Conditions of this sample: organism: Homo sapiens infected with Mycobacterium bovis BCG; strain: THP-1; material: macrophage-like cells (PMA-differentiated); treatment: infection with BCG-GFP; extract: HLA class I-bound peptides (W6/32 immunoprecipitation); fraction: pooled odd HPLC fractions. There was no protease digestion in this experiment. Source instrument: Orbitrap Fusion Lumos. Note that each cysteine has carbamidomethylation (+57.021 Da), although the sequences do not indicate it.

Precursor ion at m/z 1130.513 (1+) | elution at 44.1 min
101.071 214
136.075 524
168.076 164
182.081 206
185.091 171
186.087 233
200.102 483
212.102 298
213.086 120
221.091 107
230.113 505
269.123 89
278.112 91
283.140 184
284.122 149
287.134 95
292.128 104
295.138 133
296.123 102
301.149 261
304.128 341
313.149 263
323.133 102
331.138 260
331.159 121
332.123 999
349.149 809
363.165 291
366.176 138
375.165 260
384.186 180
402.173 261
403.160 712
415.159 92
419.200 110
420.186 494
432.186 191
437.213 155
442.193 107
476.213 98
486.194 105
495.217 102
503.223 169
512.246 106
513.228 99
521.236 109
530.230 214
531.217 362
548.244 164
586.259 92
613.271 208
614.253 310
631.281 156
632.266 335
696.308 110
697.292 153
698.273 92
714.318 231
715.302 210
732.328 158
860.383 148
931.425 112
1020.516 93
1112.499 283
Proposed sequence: QGYAQTTQAY 99%
PTMs: none
Elemental formula: C49H71N13O18
Calculated monoisotopic mass: 1129.5040 Da
Matched intensity: 39%
Bond coverage: 5 of 9
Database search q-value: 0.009
Protein: RNA-binding protein EWS (EWSR1, Q01844)
Protein positions: 27-36
Stretches of unproven order: Q1-G2, T6-A9
Fragment matches: 101.071 = a1, 136.075 = imm Y, 182.081 = y1, 186.087 = b2, 283.140 = int(AQT-H2O), 292.128 = int(GYA), 301.149 = int(AQT), 313.149 = int(QTT-H2O), 331.159 = int(QTT), 349.149 = b3, 363.165 = y3-H2O, 420.186 = b4, 530.230 = b5-H2O, 531.217 = b5-NH3, 548.244 = b5, 631.281 = b6-H2O, 632.266 = b6-NH3, 732.328 = b7-H2O, 860.383 = b8-H2O, 931.425 = b9-H2O, 1112.499 = p-H2O